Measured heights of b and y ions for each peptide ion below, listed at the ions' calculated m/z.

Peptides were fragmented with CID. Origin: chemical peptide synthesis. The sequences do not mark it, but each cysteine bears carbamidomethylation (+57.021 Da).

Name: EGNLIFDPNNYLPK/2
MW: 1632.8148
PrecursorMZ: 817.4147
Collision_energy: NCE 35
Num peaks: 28
244.166 42 y2
301.114 36 b3
357.250 43 y3
414.198 66 b4
423.229 1 y7^2
520.313 18 y4
527.282 133 b5
554.277 2 y9^2
610.819 3 y10^2
634.356 12 y5
667.361 9 y11^2
674.351 67 b6
724.383 5 y12^2
748.399 9 y6
752.893 11 y13^2
789.378 135 b7
845.452 417 y7
886.430 3 b8
960.479 399 y8
1000.473 6 b9
1107.547 999 y9
1114.516 11 b10
1220.631 236 y10
1277.580 50 b11
1333.715 21 y11
1390.664 145 b12
1487.717 2 b13
1504.779 1 y13

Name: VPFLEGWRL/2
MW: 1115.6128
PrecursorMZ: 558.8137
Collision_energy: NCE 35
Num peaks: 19
197.128 29 b2
266.156 1 y4^2
288.203 13 y2
344.197 42 b3
387.219 5 y6^2
457.281 45 b4
460.753 31 y7^2
474.282 34 y3
493.266 107 b8^2
509.279 999 y8^2
531.304 233 y4
586.324 57 b5
643.345 13 b6
660.346 258 y5
773.430 168 y6
829.424 11 b7
920.499 199 y7
985.525 5 b8
1017.552 39 y8

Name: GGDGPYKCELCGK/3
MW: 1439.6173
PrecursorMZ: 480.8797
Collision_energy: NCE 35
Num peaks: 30
147.113 6 y1
182.586 3 y3^2
204.134 65 y2
230.077 91 b3
239.128 25 y4^2
287.099 108 b4
303.649 6 y5^2
338.158 50 b7^2
364.165 194 y3
383.665 84 y6^2
384.151 84 b5
418.174 86 b8^2
447.712 151 y7^2
477.249 26 y4
529.244 86 y8^2
539.237 54 b10^2
547.215 41 b6
577.770 800 y9^2
606.281 999 y10^2
606.292 999 y5
647.763 24 b12^2
663.794 605 y11^2
675.310 40 b7
692.305 26 y12^2
766.322 45 y6
835.340 11 b8
894.417 1 y7
964.383 12 b9
1057.480 1 y8
1077.467 1 b10

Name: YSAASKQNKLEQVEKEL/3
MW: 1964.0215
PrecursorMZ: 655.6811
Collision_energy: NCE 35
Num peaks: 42
195.123 13 y3^2
251.103 99 b2
261.145 26 y2
322.140 48 b3
373.208 11 y6^2
389.239 95 y3
393.177 61 b4
425.706 2 b8^2
480.209 44 b5
489.754 56 b9^2
494.271 30 y8^2
518.282 91 y4
546.296 180 b10^2
608.304 57 b6
610.817 243 b11^2
615.340 65 y10^2
617.350 129 y5
674.846 84 b12^2
679.370 77 y11^2
724.381 194 b13^2
736.362 44 b7
743.417 181 y12^2
745.409 162 y6
786.933 616 y13^2
788.902 539 b14^2
822.452 489 y14^2
850.405 143 b8
852.949 930 b15^2
857.970 999 y15^2
874.452 275 y7
901.486 527 y16^2
917.471 442 b16^2
978.500 63 b9
987.536 147 y8
1091.584 24 b10
1115.631 10 y9
1220.627 36 b11
1229.674 6 y10
1348.686 9 b12
1357.732 5 y11
1447.754 16 b13
1576.797 5 b14

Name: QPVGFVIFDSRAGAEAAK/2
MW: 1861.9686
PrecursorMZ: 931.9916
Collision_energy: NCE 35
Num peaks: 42
289.187 65 y3
325.187 19 b3
382.208 13 b4
418.230 43 y4
430.733 9 y9^2
488.246 49 y10^2
489.267 47 y5
529.277 39 b5
546.288 46 y6
561.781 40 y11^2
617.325 58 y7
618.323 58 y12^2
628.345 37 b6
659.351 50 b12^2
667.857 60 y13^2
741.391 112 y14^2
741.429 112 b7
769.902 138 y15^2
773.426 82 y8
787.902 48 b15^2
819.436 352 y16^2
823.420 95 b16^2
858.939 429 b17^2
860.458 999 y9
888.498 327 b8
975.485 275 y10
1003.525 165 b9
1090.557 9 b10
1122.554 216 y11
1235.638 263 y12
1246.658 70 b11
1317.695 91 b12
1334.706 126 y13
1374.716 10 b13
1445.754 16 b14
1481.775 20 y14
1538.796 56 y15
1574.796 37 b15
1637.865 9 y16
1645.833 20 b16
1716.870 37 b17
1734.917 9 y17

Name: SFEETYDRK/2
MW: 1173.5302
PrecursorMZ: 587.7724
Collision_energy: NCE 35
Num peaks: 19
235.108 461 b2
291.156 19 y4^2
303.214 906 y2
364.150 176 b3
406.201 96 y6^2
418.241 203 y3
470.722 630 y7^2
493.193 160 b4
514.720 32 b8^2
544.256 381 y8^2
581.304 499 y4
594.241 35 b5
682.352 906 y5
757.304 50 b6
811.394 999 y6
872.331 299 b7
940.437 788 y7
1028.432 213 b8
1087.505 17 y8

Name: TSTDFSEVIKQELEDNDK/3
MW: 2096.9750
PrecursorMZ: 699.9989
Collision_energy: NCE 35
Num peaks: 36
188.595 1 y3^2
262.140 15 y2
290.135 8 b3
367.172 18 y6^2
376.183 64 y3
405.162 62 b4
431.693 12 y7^2
491.210 133 y4
495.722 59 y8^2
552.230 63 b5
554.780 18 b10^2
559.770 444 y9^2
616.312 186 y10^2
618.809 62 b11^2
620.252 412 y5
639.262 35 b6
665.846 227 y11^2
683.330 349 b12^2
730.367 208 y12^2
733.336 298 y6
768.305 23 b7
804.394 58 b14^2
861.907 31 b15^2
862.379 117 y7
867.373 45 b8
904.931 999 y15^2
918.929 56 b16^2
976.442 55 b17^2
980.457 102 b9
990.437 229 y8
1108.552 23 b10
1118.532 14 y9
1231.616 4 y10
1236.611 6 b11
1330.685 2 y11
1365.653 4 b12

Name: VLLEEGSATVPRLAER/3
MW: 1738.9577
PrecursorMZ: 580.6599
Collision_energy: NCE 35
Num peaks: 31
175.119 5 y1
188.103 1 y3^2
213.160 72 b2
304.162 1 y2
322.696 1 y5^2
326.244 26 b3
371.222 26 y6^2
375.199 1 y3
420.756 29 y7^2
455.286 26 b4
471.280 25 y8^2
488.283 3 y4
506.799 23 y9^2
550.315 23 y10^2
584.329 1 b5
641.350 5 b6
643.347 261 y12^2
644.384 31 y5
683.390 1 b13^2
707.868 387 y13^2
718.909 1 b14^2
728.383 3 b7
741.437 4 y6
764.410 999 y14^2
783.430 1 b15^2
799.420 2 b8
820.952 50 y15^2
840.505 1 y7
900.467 4 b9
941.553 1 y8
999.536 2 b10

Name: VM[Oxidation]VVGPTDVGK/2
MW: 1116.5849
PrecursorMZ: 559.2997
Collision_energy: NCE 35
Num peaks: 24
204.134 43 y2
247.111 442 b2
260.142 1 y5^2
303.203 51 y3
308.669 1 y6^2
337.179 1 y7^2
346.180 506 b3
386.714 1 y8^2
418.230 49 y4
436.248 7 y9^2
445.248 352 b4
502.269 117 b5
509.766 169 y10^2
519.277 3 y5
599.322 2 b6
616.330 249 y6
673.352 999 y7
700.370 8 b7
772.420 731 y8
815.397 42 b8
871.488 983 y9
914.465 67 b9
971.487 12 b10
1018.524 11 y10

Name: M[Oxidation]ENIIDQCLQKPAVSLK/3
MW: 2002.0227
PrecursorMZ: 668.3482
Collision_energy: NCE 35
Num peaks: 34
259.171 80 y5^2
260.197 21 y2
277.085 93 b2
347.229 29 y3
391.128 107 b3
446.297 12 y4
492.316 23 y9^2
504.212 229 b4
517.334 15 y5
572.331 149 y10^2
614.387 149 y6
617.296 89 b5
636.361 403 y11^2
693.874 538 y12^2
695.329 50 b11^2
732.323 79 b6
742.482 63 y7
750.416 999 y13^2
779.374 23 b13^2
806.958 455 y14^2
828.908 16 b14^2
860.382 13 b7
863.980 745 y15^2
870.541 41 y8
872.424 22 b15^2
928.501 103 y16^2
928.966 103 b16^2
983.625 11 y9
1020.412 13 b8
1133.497 10 b9
1143.655 2 y10
1261.555 2 b10
1271.714 3 y11
1743.840 1 b15

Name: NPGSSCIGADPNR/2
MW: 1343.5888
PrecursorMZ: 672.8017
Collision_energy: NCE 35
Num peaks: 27
212.103 32 b2
269.124 22 b3
289.162 11 y2
315.154 1 y6^2
356.156 45 b4
386.215 999 y3
443.188 36 b5
451.711 11 y8^2
495.227 22 y9^2
501.242 347 y4
538.743 6 y10^2
567.254 134 y11^2
572.279 156 y5
603.219 79 b6
615.780 848 y12^2
629.300 798 y6
716.303 224 b7
742.384 234 y7
773.325 54 b8
844.362 163 b9
902.415 195 y8
959.389 624 b10
989.447 254 y9
1056.442 4 b11
1076.479 162 y10
1133.500 123 y11
1170.484 24 b12

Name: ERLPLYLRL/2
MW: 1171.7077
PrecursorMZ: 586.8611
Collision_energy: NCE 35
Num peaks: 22
286.151 146 b2
288.203 26 y2
305.190 2 b5^2
339.221 3 y5^2
386.721 14 b6^2
387.747 58 y6^2
399.235 49 b3
401.287 35 y3
443.263 10 b7^2
444.289 11 y7^2
496.288 6 b4
521.314 634 b8^2
522.340 999 y8^2
564.350 94 y4
609.372 73 b5
677.434 32 y5
772.435 138 b6
774.487 442 y6
885.519 122 b7
887.571 240 y7
1041.620 3 b8
1043.672 1 y8

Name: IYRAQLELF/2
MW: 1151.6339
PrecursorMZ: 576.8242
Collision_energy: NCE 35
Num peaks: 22
166.086 34 y1
252.650 1 b4^2
277.155 13 b2
279.170 199 y2
316.679 3 b5^2
373.221 15 b6^2
408.213 42 y3
433.256 73 b3
437.743 258 b7^2
438.751 33 y7^2
494.285 999 b8^2
504.293 29 b4
520.282 8 y8^2
521.297 53 y4
632.352 142 b5
649.356 10 y5
720.393 32 y6
745.436 201 b6
874.478 563 b7
876.494 53 y7
987.562 255 b8
1039.557 6 y8